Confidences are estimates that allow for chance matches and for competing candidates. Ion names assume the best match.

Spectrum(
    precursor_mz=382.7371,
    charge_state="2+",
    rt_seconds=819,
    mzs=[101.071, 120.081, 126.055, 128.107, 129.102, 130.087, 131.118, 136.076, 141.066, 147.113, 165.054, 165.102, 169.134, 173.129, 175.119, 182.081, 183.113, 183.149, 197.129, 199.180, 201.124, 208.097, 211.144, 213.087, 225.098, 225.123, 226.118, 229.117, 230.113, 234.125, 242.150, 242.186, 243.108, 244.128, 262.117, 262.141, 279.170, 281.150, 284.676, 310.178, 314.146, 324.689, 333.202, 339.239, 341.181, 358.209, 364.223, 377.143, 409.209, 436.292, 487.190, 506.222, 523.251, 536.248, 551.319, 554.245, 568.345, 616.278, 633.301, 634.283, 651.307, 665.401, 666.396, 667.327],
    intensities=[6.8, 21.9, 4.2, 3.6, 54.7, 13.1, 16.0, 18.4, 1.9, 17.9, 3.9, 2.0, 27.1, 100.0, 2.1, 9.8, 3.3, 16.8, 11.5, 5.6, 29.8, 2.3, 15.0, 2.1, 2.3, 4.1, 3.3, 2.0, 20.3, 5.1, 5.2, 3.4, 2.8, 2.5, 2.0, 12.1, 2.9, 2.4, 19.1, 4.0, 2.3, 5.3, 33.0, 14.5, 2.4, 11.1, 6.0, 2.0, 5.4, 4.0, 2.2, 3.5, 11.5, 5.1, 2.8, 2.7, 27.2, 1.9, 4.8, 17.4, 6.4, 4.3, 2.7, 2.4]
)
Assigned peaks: {"y2": 230.113, "y3": 358.209, "y5": 568.345, "y5 2+": 284.676, "y6": 665.401, "y6 2+": 333.202, "b2": 197.129, "y2-NH3": 213.087, "y3-NH3": 341.181, "y5-NH3": 551.319, "y6-NH3 2+": 324.689, "a2": 169.134, "internal PIK": 339.239, "internal PPIK": 436.292}
First choice: VPPIKPN
Certainty: probable
Mods: none
Theoretical neutral mass: 763.4592 Da
Share of listed intensity explained: 28%
Cleavages seen: 4 of 6
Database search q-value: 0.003
Taxon: Homo sapiens
Measured neutral mass: 763.460 Da
Specificity: one end was not made by the enzyme

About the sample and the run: Organism of origin: Homo sapiens. The study asks which human colorectal cancer cell surface receptor binds the Fusobacterium nucleatum adhesin RadD. Biotinylated membrane proteins from wild type or radD-deleted F. nucleatum were immobilised on streptavidin resin as bait and incubated with HCT116 cell membrane proteins. The bound proteins were then identified by mass spectrometry. Conditions of this sample: strain: HCT116 (prey membrane proteins); material: streptavidin pull-down eluate; genotype: radD deletion F. nucleatum bait; treatment: bait: biotinylated F. nucleatum membrane proteins. The protease used was trypsin. Instrument used: Q Exactive HF. Fragmentation used: HCD.